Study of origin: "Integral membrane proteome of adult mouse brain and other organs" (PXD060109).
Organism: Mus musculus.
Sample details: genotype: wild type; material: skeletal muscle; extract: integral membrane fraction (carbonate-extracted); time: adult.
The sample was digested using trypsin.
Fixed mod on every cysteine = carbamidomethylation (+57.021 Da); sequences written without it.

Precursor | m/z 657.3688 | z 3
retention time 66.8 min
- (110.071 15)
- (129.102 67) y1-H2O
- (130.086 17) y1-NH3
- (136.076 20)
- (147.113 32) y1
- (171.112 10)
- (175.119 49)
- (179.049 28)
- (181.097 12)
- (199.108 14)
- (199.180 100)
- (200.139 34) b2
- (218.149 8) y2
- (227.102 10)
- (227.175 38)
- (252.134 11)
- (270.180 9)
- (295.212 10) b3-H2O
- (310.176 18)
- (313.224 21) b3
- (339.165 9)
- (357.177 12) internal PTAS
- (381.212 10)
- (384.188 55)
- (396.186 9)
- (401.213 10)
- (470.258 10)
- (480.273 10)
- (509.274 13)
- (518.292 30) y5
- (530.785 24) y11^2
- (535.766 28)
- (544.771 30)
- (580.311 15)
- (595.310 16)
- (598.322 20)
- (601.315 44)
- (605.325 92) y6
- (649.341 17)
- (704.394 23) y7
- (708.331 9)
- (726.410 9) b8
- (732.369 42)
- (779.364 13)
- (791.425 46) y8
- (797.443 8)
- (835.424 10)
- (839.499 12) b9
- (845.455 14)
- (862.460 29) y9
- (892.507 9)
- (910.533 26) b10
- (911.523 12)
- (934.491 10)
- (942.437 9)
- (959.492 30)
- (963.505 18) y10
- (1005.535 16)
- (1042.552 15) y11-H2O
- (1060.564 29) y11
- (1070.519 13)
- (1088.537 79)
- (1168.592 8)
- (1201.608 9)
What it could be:
#1 AKIPGTGTLAPTASVSGSK[Formyl]AK, probability 0.60
#2 AKIPGTGTLAPTASVSGS[Formyl]KAK, probability 0.30
Organism: Mus musculus; Precursor neutral mass: 1969.085 Da